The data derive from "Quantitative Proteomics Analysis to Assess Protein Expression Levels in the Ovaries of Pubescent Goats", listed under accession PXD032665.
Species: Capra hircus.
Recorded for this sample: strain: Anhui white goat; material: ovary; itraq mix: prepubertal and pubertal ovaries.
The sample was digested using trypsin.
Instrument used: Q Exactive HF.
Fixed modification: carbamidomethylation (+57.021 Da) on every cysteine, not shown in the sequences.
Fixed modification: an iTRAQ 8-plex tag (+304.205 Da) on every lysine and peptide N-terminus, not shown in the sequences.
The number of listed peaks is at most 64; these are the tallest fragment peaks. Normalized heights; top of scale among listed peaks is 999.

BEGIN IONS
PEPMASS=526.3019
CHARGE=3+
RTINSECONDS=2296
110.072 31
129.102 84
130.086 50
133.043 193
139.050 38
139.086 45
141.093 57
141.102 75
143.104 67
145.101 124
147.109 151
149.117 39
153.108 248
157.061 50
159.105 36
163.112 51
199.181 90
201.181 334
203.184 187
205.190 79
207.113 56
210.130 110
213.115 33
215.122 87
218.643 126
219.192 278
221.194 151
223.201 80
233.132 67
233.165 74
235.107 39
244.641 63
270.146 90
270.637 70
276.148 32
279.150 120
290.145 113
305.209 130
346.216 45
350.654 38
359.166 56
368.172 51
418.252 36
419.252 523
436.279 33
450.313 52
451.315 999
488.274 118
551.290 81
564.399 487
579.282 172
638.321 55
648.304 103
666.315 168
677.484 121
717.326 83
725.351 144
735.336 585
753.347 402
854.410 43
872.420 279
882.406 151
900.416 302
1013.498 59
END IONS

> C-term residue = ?
K = lysine.

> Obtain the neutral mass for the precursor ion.
M = (m/z − 1.00728) × 3 = 1575.884 Da.

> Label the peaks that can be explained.
m/z 451.315: y1
m/z 564.399: y2
m/z 677.484: y3
m/z 419.252: b1
m/z 579.282: b2
m/z 666.315: b3
m/z 753.347: b4
m/z 900.416: b5
m/z 1013.498: b6
m/z 648.304: b3-18
m/z 735.336: b4-18
m/z 882.406: b5-18
m/z 551.290: a2
m/z 638.321: a3
m/z 725.351: a4
m/z 872.420: a5
m/z 207.113: internal-SF-28
m/z 235.107: internal-SF
m/z 133.043: Imm-C(cam)
m/z 305.209: whole tag

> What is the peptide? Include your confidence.
NCSSFLIK (very strong)

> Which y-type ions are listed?
y1, y2 and y3.